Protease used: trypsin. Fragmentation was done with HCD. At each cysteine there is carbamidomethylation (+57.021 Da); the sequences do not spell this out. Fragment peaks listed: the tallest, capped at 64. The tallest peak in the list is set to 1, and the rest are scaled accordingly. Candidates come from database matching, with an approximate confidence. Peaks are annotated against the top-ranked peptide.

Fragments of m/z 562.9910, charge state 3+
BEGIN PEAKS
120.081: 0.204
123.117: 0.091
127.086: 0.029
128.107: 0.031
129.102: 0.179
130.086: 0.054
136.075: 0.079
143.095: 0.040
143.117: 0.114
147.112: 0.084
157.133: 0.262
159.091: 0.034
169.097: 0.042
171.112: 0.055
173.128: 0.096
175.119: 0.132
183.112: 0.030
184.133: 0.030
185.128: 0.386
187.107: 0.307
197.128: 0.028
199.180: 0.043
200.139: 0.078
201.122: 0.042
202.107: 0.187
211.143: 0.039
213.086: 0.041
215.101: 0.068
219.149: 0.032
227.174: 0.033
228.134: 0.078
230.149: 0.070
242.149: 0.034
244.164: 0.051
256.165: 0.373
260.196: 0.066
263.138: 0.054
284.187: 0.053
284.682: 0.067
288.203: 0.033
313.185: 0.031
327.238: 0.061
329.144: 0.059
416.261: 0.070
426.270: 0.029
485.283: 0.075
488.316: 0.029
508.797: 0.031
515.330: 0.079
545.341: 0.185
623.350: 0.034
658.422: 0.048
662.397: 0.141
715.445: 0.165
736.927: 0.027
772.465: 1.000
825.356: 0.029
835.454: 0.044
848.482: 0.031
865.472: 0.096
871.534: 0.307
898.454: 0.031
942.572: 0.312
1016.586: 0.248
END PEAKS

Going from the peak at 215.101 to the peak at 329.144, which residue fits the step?
With a residue mass of 114.043, asparagine (N) matches the gap of 114.043.

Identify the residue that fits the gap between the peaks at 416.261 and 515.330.
The gap is 99.069, which matches valine (V), residue mass 99.068.

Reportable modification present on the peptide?
No, none.

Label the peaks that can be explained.
mz,ion
120.081,imm F
175.119,y1
187.107,a2
215.101,b2
288.203,y2
329.144,b3
416.261,y3
508.797,y9²⁺
515.330,y4
662.397,y5
736.927,y13²⁺
1016.586,y9

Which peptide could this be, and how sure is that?
#1 DVNITKPASVFVQLR 0.99
Apparently also in the isolation window: ALAVGGLGSIIR (2+, m/z 563.85): b2 185.128, b3 256.165, y4 488.316, y5 545.341, y6 658.422, y7 715.445, y8 772.465, y9 871.534, y10 942.572